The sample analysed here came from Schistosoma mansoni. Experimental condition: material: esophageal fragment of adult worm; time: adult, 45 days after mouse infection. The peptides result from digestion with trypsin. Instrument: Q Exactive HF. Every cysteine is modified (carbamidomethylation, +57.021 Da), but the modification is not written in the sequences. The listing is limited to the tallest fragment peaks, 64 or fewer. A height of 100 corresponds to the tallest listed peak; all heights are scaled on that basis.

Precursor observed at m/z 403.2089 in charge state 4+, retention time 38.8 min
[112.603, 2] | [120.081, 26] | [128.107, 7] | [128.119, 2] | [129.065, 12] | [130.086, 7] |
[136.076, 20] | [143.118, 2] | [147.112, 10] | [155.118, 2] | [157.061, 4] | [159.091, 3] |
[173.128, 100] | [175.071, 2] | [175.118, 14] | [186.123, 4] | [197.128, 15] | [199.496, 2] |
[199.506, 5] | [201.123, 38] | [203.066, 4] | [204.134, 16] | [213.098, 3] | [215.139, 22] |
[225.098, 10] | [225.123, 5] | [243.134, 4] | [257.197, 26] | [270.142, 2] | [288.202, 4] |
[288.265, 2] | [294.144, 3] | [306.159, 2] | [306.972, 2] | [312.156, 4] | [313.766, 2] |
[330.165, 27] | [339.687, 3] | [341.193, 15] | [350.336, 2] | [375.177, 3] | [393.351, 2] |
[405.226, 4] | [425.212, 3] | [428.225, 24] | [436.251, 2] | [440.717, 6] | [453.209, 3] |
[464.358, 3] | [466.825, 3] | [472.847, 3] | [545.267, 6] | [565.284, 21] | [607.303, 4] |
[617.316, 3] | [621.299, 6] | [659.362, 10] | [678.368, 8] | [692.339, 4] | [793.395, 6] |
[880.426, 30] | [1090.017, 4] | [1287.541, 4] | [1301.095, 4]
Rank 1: SIEISSLSDLHSHGK
Posterior probability: 0.99
Competing matches: none close
PTMs: none; Theoretical neutral mass: 1608.8107 Da; Mass error: -2.6 ppm; Share of listed intensity explained: 63%; Backbone bonds with an ion: 11 of 14; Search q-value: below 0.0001; Measured neutral mass: 1608.806 Da; Order not fixed by the main ion series: S1-I2, I4-S6
Peak annotations:
  147.112 y1
  204.134 y2
  341.193 y3
  428.225 y4
  565.284 y5
  678.368 y6
  339.687 y6^2
  793.395 y7
  880.426 y8
  440.717 y8^2
  294.144 y8^3
  201.123 b2
  330.165 b3
  617.316 b6
  130.086 y1-NH3
  186.123 y2-H2O
  312.156 b3-H2O
  173.128 a2
  157.061 internal-SS-H2O
  175.071 internal-SS
  203.066 internal-SD
  215.139 internal-IE-CO
  225.098 internal-HS
  225.123 internal-IE-H2O
  243.134 internal-IE
  453.209 internal-SDLH